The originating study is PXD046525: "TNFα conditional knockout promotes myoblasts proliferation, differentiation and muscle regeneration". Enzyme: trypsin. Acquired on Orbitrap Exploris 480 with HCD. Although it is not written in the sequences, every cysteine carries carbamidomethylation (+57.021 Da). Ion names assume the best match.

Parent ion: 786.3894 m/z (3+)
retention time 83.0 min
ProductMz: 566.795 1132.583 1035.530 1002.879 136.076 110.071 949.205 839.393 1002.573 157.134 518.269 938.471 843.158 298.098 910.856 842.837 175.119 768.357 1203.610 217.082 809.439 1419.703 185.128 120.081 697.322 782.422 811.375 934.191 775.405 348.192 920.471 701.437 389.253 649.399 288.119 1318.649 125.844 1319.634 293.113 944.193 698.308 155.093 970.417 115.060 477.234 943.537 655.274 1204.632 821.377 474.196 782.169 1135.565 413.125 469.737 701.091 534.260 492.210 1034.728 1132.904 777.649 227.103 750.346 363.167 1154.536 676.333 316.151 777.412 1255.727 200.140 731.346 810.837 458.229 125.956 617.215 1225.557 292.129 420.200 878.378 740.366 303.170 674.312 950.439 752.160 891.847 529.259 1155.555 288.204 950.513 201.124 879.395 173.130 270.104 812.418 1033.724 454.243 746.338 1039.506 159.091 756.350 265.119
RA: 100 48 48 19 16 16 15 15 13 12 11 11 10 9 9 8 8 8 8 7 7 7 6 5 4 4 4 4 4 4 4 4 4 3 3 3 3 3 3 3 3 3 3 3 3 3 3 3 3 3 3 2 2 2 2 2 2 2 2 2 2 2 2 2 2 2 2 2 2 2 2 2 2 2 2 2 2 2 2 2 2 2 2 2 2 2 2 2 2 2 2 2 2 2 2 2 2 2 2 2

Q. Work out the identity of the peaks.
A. y1 at 175.119; y2 at 288.204; y3 at 389.253; y5 at 649.399; y6 at 809.439; y7^2 at 469.737; y8 at 1035.530; y8^2 at 518.269; y9 at 1132.583; y9^2 at 566.795; y10 at 1203.610; y11 at 1318.649; b2 at 185.128; b3 at 348.192; b4 at 477.234; b5 at 534.260; b6 at 697.322; b7 at 768.357; b8 at 839.393; b9 at 938.471; b10 at 1039.506; b11 at 1154.536; y7-18 at 920.471; b7-18 at 750.346; b8-18 at 821.377; a2 at 157.134; a7 at 740.366; int(VT-28) at 173.130; int(VT) at 201.124; int(TD) at 217.082; int(PE) at 227.103; int(YE-28) at 265.119; int(TDA) at 288.119; int(GYA) at 292.129; int(YE) at 293.113; int(VTD) at 316.151; int(GYAA) at 363.167; F immonium at 120.081; Y immonium at 136.076

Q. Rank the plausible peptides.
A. ALYEGYAAVTDAPPECFLTLR (99%)